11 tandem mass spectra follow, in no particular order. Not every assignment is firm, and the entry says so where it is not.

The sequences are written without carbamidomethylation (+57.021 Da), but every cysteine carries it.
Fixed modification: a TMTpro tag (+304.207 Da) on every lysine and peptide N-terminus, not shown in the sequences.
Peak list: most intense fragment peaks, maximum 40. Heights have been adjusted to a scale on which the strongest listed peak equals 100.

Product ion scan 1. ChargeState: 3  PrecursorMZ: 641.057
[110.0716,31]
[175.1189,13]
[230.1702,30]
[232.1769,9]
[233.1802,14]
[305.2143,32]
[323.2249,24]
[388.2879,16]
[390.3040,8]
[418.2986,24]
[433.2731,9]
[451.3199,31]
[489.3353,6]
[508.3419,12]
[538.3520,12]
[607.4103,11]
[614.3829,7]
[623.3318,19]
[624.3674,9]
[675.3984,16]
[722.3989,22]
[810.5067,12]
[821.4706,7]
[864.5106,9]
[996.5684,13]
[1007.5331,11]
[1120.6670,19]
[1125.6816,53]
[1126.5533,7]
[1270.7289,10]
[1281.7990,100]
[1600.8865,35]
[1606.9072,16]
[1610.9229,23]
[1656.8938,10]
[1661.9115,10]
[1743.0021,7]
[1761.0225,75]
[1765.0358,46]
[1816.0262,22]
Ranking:
1) QFKEEISK | 45%
2) QFKEELSK | 45%
Neutral mass: 1920.149 Da
Peaks accounted for for the leading candidate:
* 305.2143 = intact tag
* 433.2731 = b1
* 451.3199 = y1
* 538.3520 = y2
* 1270.7289 = b5

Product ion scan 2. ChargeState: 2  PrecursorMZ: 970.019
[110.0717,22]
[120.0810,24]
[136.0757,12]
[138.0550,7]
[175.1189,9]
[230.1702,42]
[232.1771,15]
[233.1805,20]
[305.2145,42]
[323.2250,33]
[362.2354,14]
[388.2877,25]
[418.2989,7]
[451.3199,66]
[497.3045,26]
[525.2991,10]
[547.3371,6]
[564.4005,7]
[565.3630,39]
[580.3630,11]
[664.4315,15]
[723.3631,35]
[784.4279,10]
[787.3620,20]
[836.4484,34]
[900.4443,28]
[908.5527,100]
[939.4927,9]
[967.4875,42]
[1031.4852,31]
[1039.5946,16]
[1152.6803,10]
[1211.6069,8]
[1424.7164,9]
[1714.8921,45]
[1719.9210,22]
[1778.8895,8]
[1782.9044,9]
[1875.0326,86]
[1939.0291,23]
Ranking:
1) GYM(ox)DLMPFVNK | 99%
Chemical formula: C76[13C]14H141N15[15N]4O23S2 | Theoretical neutral mass: 1938.0240 Da | From protein: Thioredoxin-like protein 1 (TXNL1, A0A9F2N5L5) | Location: 122-132 | Protein's organism: Python bivittatus | Neutral mass: 1938.023 Da
Peaks accounted for:
* 120.0810 = imm. F
* 136.0757 = imm. Y
* 305.2145 = intact tag
* 362.2354 = b1
* 451.3199 = y1
* 497.3045 = a2
* 525.2991 = b2
* 565.3630 = y2
* 664.4315 = y3
* 723.3631 = b4-CH4SO
* 787.3620 = b4
* 836.4484 = b5-CH4SO
* 900.4443 = b5
* 908.5527 = y5
* 967.4875 = b6-CH4SO
* 1031.4852 = b6
* 1039.5946 = y6
* 1152.6803 = y7
* 1211.6069 = b8-CH4SO
* 1424.7164 = b10-CH4SO
* 1939.0291 = precursor

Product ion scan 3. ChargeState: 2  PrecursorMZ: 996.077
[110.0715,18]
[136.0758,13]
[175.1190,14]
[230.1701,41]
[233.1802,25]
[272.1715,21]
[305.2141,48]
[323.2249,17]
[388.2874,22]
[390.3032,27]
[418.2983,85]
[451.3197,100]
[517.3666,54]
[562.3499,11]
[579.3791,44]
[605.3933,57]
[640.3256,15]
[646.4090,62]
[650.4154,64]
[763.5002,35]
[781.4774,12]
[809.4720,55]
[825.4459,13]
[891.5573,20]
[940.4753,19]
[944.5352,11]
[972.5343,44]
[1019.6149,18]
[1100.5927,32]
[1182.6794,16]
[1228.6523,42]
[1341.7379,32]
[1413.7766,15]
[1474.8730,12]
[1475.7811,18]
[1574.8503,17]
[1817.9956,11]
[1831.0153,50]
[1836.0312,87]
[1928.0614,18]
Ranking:
1) LVEYYQQLAQK | 99%
Chemical formula: C80[13C]14H149N17[15N]4O25 | Theoretical neutral mass: 1990.1385 Da | From protein: Dynactin subunit 4 (DCTN4, A0A9F2N717) | Location: 175-185 | Protein's organism: Python bivittatus | Neutral mass: 1990.139 Da
Peaks accounted for:
* 136.0758 = imm. Y
* 305.2141 = intact tag
* 390.3032 = a1
* 418.2983 = b1
* 451.3197 = y1
* 517.3666 = b2
* 562.3499 = y2-NH3
* 579.3791 = y2
* 646.4090 = b3
* 650.4154 = y3
* 763.5002 = y4
* 781.4774 = a4
* 809.4720 = b4
* 891.5573 = y5
* 944.5352 = a5
* 972.5343 = b5
* 1019.6149 = y6
* 1100.5927 = b6
* 1182.6794 = y7
* 1228.6523 = b7
* 1341.7379 = b8

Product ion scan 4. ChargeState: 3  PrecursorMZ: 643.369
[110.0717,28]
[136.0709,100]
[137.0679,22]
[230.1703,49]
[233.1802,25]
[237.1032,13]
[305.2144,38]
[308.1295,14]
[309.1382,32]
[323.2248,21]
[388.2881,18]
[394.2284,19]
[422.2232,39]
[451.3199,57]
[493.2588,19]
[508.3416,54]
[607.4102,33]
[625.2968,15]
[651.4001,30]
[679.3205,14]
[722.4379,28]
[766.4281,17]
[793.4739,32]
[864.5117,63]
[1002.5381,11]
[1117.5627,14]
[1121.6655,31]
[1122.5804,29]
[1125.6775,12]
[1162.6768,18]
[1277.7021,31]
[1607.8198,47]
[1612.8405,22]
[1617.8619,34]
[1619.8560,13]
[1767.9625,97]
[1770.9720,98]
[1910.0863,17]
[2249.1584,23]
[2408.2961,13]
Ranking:
1) FKYDDAEK | 90%
Chemical formula: C70[13C]21H141N13[15N]6O25 | Theoretical neutral mass: 1927.0873 Da | From protein: Elongation factor 1-delta (EEF1D, A0A9F5ITG7) | Location: 16-23 | Protein's organism: Python bivittatus | Neutral mass: 1927.085 Da
Peaks accounted for:
* 305.2144 = intact tag
* 451.3199 = y1
* 651.4001 = y3
* 766.4281 = y4
* 1162.6768 = b4
* 1277.7021 = b5

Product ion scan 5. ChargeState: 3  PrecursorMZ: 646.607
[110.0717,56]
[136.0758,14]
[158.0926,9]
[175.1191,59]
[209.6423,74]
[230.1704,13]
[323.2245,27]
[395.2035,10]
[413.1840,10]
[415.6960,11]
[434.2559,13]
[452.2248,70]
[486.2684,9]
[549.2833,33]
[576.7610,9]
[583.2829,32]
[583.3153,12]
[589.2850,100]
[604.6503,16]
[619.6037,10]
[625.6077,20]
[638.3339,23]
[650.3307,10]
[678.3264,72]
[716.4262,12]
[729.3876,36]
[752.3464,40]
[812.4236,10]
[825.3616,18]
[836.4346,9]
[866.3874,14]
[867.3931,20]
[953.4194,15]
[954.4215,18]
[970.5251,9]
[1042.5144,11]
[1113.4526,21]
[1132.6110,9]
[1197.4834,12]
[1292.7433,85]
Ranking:
1) EDEM(ox)CSNYHGGYR | 99%
Chemical formula: C73[13C]7H117N21[15N]2O29S2 | Theoretical neutral mass: 1936.8005 Da | From protein: EGF-containing fibulin-like extracellular matrix protein 1 isoform X1 (EFEMP1, A0A9F5IRI0) | Location: 341-353 | Protein's organism: Python bivittatus | Neutral mass: 1936.799 Da
Peaks accounted for:
* 110.0717 = imm. H
* 136.0758 = imm. Y
* 158.0926 = y1-NH3
* 175.1191 = y1
* 395.2035 = y3
* 434.2559 = b1
* 452.2248 = y4
* 549.2833 = b2
* 589.2850 = y5
* 650.3307 = a3
* 678.3264 = b3
* 752.3464 = y6
* 825.3616 = b4
* 866.3874 = y7
* 953.4194 = y8
* 954.4215 = y8 isotope
* 1113.4526 = y9

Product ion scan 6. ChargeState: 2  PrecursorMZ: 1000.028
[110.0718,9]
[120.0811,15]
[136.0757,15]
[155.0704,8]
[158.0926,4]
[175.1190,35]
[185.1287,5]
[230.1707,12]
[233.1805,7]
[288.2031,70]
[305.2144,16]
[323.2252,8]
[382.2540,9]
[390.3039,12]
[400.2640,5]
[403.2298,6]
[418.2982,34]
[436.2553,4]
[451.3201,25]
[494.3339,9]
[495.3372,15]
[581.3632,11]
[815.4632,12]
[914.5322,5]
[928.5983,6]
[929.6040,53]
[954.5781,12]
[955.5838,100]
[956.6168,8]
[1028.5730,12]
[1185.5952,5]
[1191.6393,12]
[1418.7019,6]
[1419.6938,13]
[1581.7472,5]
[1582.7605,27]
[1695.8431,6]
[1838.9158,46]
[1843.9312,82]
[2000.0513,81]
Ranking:
1) LYSFVNYYLEDLR | 99%
Chemical formula: C89[13C]7H140N18[15N]2O26 | Theoretical neutral mass: 1998.0423 Da | From protein: Myomesin-1 (LOC103059929, A0A9F2WCQ1) | Location: 79-91 | Protein's organism: Python bivittatus | Neutral mass: 1998.041 Da
Peaks accounted for:
* 120.0811 = imm. F
* 136.0757 = imm. Y
* 158.0926 = y1-NH3
* 175.1190 = y1
* 288.2031 = y2
* 305.2144 = intact tag
* 390.3039 = a1
* 403.2298 = y3
* 418.2982 = b1
* 581.3632 = b2
* 815.4632 = b4
* 914.5322 = b5
* 1028.5730 = b6
* 1191.6393 = b7
* 1418.7019 = y11
* 1581.7472 = y12

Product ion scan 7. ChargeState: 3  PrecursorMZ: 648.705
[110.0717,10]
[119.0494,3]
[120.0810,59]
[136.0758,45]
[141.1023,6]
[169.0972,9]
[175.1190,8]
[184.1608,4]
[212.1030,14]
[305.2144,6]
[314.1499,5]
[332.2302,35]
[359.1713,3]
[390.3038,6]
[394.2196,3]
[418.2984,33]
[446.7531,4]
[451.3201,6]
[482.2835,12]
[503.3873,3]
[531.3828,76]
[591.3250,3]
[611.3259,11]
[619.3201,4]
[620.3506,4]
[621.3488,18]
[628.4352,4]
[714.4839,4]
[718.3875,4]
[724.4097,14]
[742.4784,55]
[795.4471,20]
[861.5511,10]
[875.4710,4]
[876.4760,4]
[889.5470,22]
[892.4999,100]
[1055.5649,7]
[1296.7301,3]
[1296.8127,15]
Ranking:
1) IIPNFYPALEAHVR | 99%
Chemical formula: C86[13C]7H143N21[15N]2O22 | Theoretical neutral mass: 1943.0954 Da | From protein: Integrator complex subunit 3 (LOC103049761, A0A9F2R959) | Location: 234-247 | Protein's organism: Python bivittatus | Neutral mass: 1943.093 Da
Peaks accounted for:
* 110.0717 = imm. H
* 120.0810 = imm. F
* 136.0758 = imm. Y
* 141.1023 = int(PA-CO)
* 169.0972 = int(PA)
* 175.1190 = y1
* 212.1030 = int(PN)
* 305.2144 = intact tag
* 359.1713 = int(PNF)
* 390.3038 = a1
* 394.2196 = y3-NH3
* 418.2984 = b1
* 446.7531 = y8^2
* 482.2835 = y4
* 503.3873 = a2
* 531.3828 = b2
* 611.3259 = y5
* 619.3201 = int(PALEAH)
* 628.4352 = b3
* 714.4839 = a4
* 724.4097 = y6
* 742.4784 = b4
* 795.4471 = y7
* 861.5511 = a5
* 875.4710 = y8-NH3
* 876.4760 = y8-NH3 isotope
* 889.5470 = b5
* 892.4999 = y8
* 1055.5649 = y9

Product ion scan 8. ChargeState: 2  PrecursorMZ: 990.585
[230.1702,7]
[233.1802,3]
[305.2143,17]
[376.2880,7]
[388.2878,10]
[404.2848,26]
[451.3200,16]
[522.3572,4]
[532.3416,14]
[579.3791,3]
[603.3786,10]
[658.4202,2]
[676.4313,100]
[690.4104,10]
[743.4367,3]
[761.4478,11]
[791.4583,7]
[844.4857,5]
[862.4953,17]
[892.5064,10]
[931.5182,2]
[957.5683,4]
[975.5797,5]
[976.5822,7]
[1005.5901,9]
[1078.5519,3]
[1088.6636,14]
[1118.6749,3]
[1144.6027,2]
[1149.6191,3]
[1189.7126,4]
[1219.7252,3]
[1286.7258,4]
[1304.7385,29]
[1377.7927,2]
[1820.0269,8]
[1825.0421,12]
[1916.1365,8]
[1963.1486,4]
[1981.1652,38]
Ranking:
1) VQASATIITDPGAK | 99%
Chemical formula: C75[13C]14H152N18[15N]4O27 | Theoretical neutral mass: 1979.1548 Da | From protein: Eukaryotic translation initiation factor 2D (EIF2D, A0A9F5N5F6) | Location: 558-571 | Protein's organism: Python bivittatus | Neutral mass: 1979.155 Da
Peaks accounted for:
* 305.2143 = intact tag
* 376.2880 = a1
* 404.2848 = b1
* 451.3200 = y1
* 522.3572 = y2
* 532.3416 = b2
* 579.3791 = y3
* 603.3786 = b3
* 658.4202 = y4-H2O
* 676.4313 = y4
* 690.4104 = b4
* 743.4367 = b5-H2O
* 761.4478 = b5
* 791.4583 = y5
* 844.4857 = b6-H2O
* 862.4953 = b6
* 892.5064 = y6
* 957.5683 = b7-H2O
* 975.5797 = b7
* 1005.5901 = y7
* 1088.6636 = b8
* 1118.6749 = y8
* 1189.7126 = b9
* 1219.7252 = y9
* 1286.7258 = b10-H2O
* 1304.7385 = b10
* 1377.7927 = y11

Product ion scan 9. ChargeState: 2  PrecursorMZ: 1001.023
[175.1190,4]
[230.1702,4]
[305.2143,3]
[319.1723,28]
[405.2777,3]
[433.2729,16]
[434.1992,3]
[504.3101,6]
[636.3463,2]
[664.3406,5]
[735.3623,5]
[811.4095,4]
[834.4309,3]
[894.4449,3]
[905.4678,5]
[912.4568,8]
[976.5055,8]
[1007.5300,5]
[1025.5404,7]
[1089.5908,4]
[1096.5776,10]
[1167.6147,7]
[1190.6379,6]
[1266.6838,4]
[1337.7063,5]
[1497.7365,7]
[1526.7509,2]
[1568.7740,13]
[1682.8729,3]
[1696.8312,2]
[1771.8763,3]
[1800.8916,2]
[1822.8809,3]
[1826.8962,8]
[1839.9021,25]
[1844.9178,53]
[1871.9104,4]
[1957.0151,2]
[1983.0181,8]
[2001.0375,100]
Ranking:
1) QACFTIAAVSTIDSGR | 99%
Chemical formula: C79[13C]7H142N22[15N]2O28S | Theoretical neutral mass: 2000.0322 Da | From protein: Myomesin-1 (LOC103059929, A0A9F2WCQ1) | Location: 230-245 | Protein's organism: Python bivittatus | Neutral mass: 2000.031 Da
Peaks accounted for:
* 175.1190 = y1
* 305.2143 = intact tag
* 319.1723 = y3
* 405.2777 = a1
* 433.2729 = b1
* 434.1992 = y4
* 504.3101 = b2
* 636.3463 = a3
* 664.3406 = b3
* 735.3623 = y7
* 811.4095 = b4
* 834.4309 = y8
* 894.4449 = b5-H2O
* 905.4678 = y9
* 912.4568 = b5
* 976.5055 = y10
* 1007.5300 = b6-H2O
* 1025.5404 = b6
* 1089.5908 = y11
* 1096.5776 = b7
* 1167.6147 = b8
* 1190.6379 = y12
* 1266.6838 = b9
* 1337.7063 = y13
* 1497.7365 = y14
* 1568.7740 = y15
* 1682.8729 = b13
* 2001.0375 = precursor

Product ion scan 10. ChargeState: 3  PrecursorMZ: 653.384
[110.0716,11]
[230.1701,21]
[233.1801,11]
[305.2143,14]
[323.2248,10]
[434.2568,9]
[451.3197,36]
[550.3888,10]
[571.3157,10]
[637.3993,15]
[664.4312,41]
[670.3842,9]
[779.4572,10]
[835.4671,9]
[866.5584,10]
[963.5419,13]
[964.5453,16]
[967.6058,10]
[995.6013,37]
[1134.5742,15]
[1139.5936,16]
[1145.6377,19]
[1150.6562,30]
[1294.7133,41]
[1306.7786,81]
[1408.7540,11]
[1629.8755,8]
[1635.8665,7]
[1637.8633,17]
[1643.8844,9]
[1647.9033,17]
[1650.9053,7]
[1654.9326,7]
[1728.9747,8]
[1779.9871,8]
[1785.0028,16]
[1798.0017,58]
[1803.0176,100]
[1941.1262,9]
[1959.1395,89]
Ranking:
1) KEEPEQTGK | 85%
Chemical formula: C67[13C]21H147N15[15N]6O27 | Theoretical neutral mass: 1957.1302 Da | From protein: LOW QUALITY PROTEIN: myosin-1 (MYH1, A0A9F5MNK1) | Location: 207-215 | Protein's organism: Python bivittatus | Neutral mass: 1957.130 Da
Peaks accounted for:
* 305.2143 = intact tag
* 451.3197 = y1
* 866.5584 = b2
* 963.5419 = y6
* 967.6058 = a3
* 995.6013 = b3

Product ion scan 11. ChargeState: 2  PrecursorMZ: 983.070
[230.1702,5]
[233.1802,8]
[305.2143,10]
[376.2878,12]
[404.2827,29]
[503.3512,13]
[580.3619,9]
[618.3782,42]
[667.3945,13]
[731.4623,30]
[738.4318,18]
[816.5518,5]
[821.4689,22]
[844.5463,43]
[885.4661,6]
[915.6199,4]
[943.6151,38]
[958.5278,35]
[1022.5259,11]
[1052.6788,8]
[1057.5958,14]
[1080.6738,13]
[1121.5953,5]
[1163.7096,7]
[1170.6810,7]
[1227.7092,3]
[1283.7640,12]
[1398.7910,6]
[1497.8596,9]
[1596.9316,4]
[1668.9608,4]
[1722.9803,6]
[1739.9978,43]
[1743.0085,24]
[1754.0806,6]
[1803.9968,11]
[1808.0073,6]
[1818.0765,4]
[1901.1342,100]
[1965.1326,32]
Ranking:
1) VVDLLVHM(ox)ASKE | 99%
Chemical formula: C75[13C]14H151N17[15N]4O25S | Theoretical neutral mass: 1964.1262 Da | From protein: Glyceraldehyde-3-phosphate dehydrogenase (GAPDH, A0A9F2QX93) | Location: 322-333 | Protein's organism: Python bivittatus | Neutral mass: 1964.125 Da
Peaks accounted for:
* 305.2143 = intact tag
* 376.2878 = a1
* 404.2827 = b1
* 503.3512 = b2
* 580.3619 = y2
* 618.3782 = b3
* 667.3945 = y3
* 731.4623 = b4
* 738.4318 = y4
* 816.5518 = a5
* 821.4689 = y5-CH4SO
* 844.5463 = b5
* 885.4661 = y5
* 915.6199 = a6
* 943.6151 = b6
* 958.5278 = y6-CH4SO
* 1022.5259 = y6
* 1052.6788 = a7
* 1057.5958 = y7-CH4SO
* 1080.6738 = b7
* 1121.5953 = y7
* 1163.7096 = b8-CH4SO
* 1170.6810 = y8-CH4SO
* 1227.7092 = b8
* 1283.7640 = y9-CH4SO
* 1398.7910 = y10-CH4SO
* 1497.8596 = y11-CH4SO
* 1754.0806 = b11-CH4SO
* 1818.0765 = b11
* 1965.1326 = precursor

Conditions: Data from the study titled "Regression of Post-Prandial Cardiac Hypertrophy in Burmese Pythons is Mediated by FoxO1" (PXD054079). Taxon: Python bivittatus. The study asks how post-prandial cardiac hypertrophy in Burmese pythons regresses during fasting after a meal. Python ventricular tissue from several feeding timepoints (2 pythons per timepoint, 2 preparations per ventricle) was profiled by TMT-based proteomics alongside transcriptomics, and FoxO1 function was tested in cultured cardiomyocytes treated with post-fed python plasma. Proteolytic enzyme: trypsin. Instrument of acquisition: Q Exactive HF-X. These are deconvoluted peaks, so an ion of higher charge, the precursor included, can appear at its 1+ m/z.